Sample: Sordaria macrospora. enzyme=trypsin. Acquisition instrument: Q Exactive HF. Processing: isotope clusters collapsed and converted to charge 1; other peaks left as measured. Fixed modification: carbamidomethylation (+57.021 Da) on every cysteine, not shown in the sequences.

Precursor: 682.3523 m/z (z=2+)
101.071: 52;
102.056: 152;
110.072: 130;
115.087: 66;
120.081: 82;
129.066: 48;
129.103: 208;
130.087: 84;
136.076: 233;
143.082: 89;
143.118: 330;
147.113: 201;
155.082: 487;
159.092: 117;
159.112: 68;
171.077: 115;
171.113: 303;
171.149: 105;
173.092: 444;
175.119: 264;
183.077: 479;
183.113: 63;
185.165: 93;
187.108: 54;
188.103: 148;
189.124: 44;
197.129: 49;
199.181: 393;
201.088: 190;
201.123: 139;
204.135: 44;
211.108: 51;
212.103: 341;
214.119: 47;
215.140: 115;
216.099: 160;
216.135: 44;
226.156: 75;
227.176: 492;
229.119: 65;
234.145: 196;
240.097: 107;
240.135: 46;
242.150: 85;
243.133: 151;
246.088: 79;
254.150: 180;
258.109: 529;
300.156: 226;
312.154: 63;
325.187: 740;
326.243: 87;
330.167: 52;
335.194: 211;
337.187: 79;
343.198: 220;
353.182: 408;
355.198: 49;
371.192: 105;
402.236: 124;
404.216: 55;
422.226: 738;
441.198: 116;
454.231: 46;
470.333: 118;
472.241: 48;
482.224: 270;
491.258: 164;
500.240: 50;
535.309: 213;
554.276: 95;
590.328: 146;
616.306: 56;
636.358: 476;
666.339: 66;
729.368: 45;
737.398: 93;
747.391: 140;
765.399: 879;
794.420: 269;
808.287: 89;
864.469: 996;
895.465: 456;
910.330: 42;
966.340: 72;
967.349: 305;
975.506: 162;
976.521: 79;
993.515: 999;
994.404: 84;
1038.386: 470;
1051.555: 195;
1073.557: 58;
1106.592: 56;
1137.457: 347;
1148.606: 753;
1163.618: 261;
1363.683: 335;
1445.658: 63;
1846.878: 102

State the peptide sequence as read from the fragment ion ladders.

The neutral mass of the precursor (m/z 682.3523, 2+) is 1362.690 Da.

Series: y; read from: C-terminus; start: water plus a proton (19.018):
y1 147.113: +128.095 = K
y2 234.145: +87.032 = S
y3 335.194: +101.049 = T
y4 422.226: +87.032 = S
y5 535.309: +113.083 = L/I
y6 636.358: +101.049 = T
y7 765.399: +129.041 = E
y8 864.469: +99.070 = V
y9 993.515: +129.046 = E
y10 1106.592: +113.077 = L/I
y11 1163.618: +57.026 = G
Between the last y ion and the whole peptide (MH+): 200.08 = perhaps A + E (order unknown)

b ladder, read from the N-terminal end, beginning with a proton (1.007):
b2 201.088: +200.081 = perhaps A + E (order unknown)
b3 258.109: +57.021 = G
b4 371.192: +113.083 = L/I
b5 500.240: +129.048 = E

Combined: [200.081 Da]GLEVETLSTSK. These steps give only the mass of each gap. Mass does not tell L from I, so L stands for either.

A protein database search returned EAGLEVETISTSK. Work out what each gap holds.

EA weighs 200.080, for the gap of 200.081.
Whole peptide: calculated 1362.688 Da, measured 1362.690.

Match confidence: confident
Fragment assignments: 101.07 -> internal-AG-CO, 102.06 -> a1, 129.07 -> internal-AG, 129.10 -> y1-H2O, 130.09 -> y1-NH3, 143.12 -> internal-GL-CO, 147.11 -> y1, 171.11 -> internal-GL, 173.09 -> a2, 183.08 -> b2-H2O, 183.11 -> internal-IS-H2O, 197.13 -> internal-TI-H2O, 201.09 -> b2, 201.12 -> internal-IS, 211.11 -> internal-EV-H2O, 215.14 -> internal-TI, 216.14 -> y2-H2O, 229.12 -> internal-EV, 234.15 -> y2, 240.10 -> b3-H2O, 242.15 -> internal-AGL, 243.13 -> internal-LE, 258.11 -> b3, 300.16 -> internal-GLE, 312.15 -> internal-VET-H2O, 330.17 -> internal-VET, 335.19 -> y3, 343.20 -> a4, 353.18 -> b4-H2O, 371.19 -> b4, 404.22 -> y4-H2O, 422.23 -> y4, 472.24 -> a5, 482.22 -> b5-H2O, 500.24 -> b5, 535.31 -> y5, 636.36 -> y6, 747.39 -> y7-H2O, 765.40 -> y7, 864.47 -> y8, 975.51 -> y9-H2O, 993.52 -> y9, 1106.59 -> y10, 1163.62 -> y11